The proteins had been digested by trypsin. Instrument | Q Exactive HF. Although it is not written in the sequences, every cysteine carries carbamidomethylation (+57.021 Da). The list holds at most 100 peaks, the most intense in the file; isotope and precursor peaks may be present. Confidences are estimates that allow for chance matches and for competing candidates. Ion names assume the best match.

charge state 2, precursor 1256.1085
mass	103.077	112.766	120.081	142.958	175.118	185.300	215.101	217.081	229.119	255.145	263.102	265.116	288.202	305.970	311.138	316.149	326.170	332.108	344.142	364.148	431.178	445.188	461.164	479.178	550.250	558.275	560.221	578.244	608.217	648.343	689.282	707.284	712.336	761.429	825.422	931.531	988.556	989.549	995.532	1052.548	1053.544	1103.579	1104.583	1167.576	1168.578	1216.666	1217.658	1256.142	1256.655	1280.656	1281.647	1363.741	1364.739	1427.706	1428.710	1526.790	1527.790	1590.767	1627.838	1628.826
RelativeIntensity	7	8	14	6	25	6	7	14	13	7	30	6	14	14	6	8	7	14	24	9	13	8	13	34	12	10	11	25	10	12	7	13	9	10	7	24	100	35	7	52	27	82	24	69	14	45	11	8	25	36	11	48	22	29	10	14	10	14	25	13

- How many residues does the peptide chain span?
  Length: 21 residues.

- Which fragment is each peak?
  175.12 y1, 288.20 y2, 712.34 y5, 825.42 y6, 995.53 y8, 1052.55 y9, 1167.58 y10, 1280.66 y11, 1427.71 y12, 1590.77 y13, 263.10 b2, 364.15 b3, 479.18 b4, 578.24 b5, 707.28 b6, 648.34 y5-CH4SO, 761.43 y6-CH4SO, 931.53 y8-CH4SO, 988.56 y9-CH4SO, 1103.58 y10-CH4SO, 1216.67 y11-CH4SO, 1526.79 y13-CH4SO, 1627.84 y14-CH4SO, 461.16 b4-H2O, 689.28 b6-H2O, 550.25 a5, 316.15 int(TDV), 332.11 int(DTD), 344.14 int(DVE), 431.18 int(DTDV), 445.19 int(TDVE), 120.08 imm F, 1053.54 y9+i, 1104.58 y10-CH4SO+i, 1168.58 y10+i, 1428.71 y12+i, 1527.79 y13-CH4SO+i

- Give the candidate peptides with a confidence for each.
  FDTDVELTYFLN[Deamidated]GGILNYM[Oxidation]IR
Confidence: 99%